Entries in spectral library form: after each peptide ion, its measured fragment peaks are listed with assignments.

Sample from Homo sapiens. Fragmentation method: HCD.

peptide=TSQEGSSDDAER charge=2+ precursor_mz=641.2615
#1 836.336 1.00 <y8>
#2 101.071 0.67 <Q immonium>
#3 129.102 0.65
#4 965.378 0.52 <y9>
#5 143.118 0.40
#6 375.198 0.36 <y3>
#7 538.217 0.36 <y10-H2O²⁺>
#8 692.283 0.35 <y6>
#9 175.118 0.28 <y1>
#10 490.226 0.28 <y4>
#11 112.051 0.28
#12 171.113 0.25
#13 161.092 0.25 <a2>
#14 779.315 0.19 <y7>
#15 1076.415 0.19 <y10-NH3>
#16 143.081 0.17
#17 258.108 0.17 <QE internal>
#18 605.249 0.17 <y5>
#19 241.081 0.16
#20 203.102 0.15
#21 947.368 0.15 <y9-H2O>
#22 189.087 0.14 <b2>
#23 216.097 0.14 <SQ internal>
#24 633.338 0.13
#25 526.300 0.12
#26 345.140 0.11 <SQE internal>
#27 231.097 0.11
#28 299.133 0.10 <b3-H2O>
#29 776.336 0.09
#30 171.076 0.08 <b2-H2O>
#31 213.086 0.08
#32 181.061 0.08
#33 105.066 0.08
#34 317.144 0.08 <b3>
#35 612.309 0.07
#36 116.071 0.07
#37 199.071 0.07
#38 212.102 0.07
#39 147.113 0.07
#40 1006.415 0.07
#41 145.060 0.07 <GS internal>
#42 1093.423 0.06
#43 446.185 0.06 <b4>
#44 240.097 0.04 <QE-H2O internal>
#45 563.795 0.04
#46 327.129 0.04 <SQE-H2O internal>
#47 611.828 0.04
#48 102.055 0.04 <E immonium>
#49 304.160 0.04 <y2>
#50 648.247 0.04
#51 339.128 0.04
#52 117.066 0.04 <GS-CO internal>
#53 244.165 0.04
#54 529.707 0.04
#55 632.844 0.04
#56 355.126 0.04
#57 101.065 0.03
#58 878.335 0.03
#59 1075.442 0.03
#60 497.213 0.03
#61 367.126 0.03
#62 328.115 0.03
#63 385.134 0.03
#64 198.087 0.03 <SQ-H2O internal>
Certainty: confident